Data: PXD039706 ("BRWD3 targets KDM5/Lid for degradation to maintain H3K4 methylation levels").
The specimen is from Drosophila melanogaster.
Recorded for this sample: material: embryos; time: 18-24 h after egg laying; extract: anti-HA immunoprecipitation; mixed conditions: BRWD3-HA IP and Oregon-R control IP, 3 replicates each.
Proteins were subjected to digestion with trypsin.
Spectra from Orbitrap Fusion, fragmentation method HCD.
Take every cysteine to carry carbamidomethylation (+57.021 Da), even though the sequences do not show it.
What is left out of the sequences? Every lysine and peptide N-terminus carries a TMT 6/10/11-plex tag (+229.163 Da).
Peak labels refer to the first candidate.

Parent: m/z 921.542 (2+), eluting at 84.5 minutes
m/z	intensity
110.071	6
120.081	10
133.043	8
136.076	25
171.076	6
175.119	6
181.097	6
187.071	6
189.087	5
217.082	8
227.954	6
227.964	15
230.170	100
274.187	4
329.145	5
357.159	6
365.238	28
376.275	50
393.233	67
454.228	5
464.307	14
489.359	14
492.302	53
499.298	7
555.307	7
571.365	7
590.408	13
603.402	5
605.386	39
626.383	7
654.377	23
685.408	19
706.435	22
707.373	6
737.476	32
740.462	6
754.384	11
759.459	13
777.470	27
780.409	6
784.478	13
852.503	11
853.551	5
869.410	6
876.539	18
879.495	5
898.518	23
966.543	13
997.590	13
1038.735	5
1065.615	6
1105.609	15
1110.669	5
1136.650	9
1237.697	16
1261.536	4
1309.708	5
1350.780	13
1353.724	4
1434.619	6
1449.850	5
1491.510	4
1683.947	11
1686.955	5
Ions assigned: 376.275 y1 +K, 489.359 y2 +I, 590.408 y3 +T, 737.476 y4 +F, 852.503 y5 +D, 966.543 y6 +N, 1065.615 y7 +V, 1136.650 y8 +A, 1237.697 y9 +T, 1350.780 y10 +I, 1449.850 y11 +V, 393.233 b1 +Y, 492.302 b2 +V, 605.386 b3 +I, 706.435 b4 +T, 777.470 b5 +A, 876.539 b6 +V, 1105.609 b8 +ND, 1353.724 b10 +FT, 759.459 b5-H2O, 365.238 a1, 464.307 a2, 329.145 internal VND, 120.081 F immonium, 136.076 Y immonium, 230.170 tag ion
Assignment: YVITAVNDFTIK (99%)
Mods: only the fixed ones
Formula: C81[13C]8H142N16[15N]2O23
Matched intensity: 67%
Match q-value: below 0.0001
Protein: BRWD3 (BRWD3, Q9VC96)
Position in protein: 439-450
Measured neutral mass: 1841.069 Da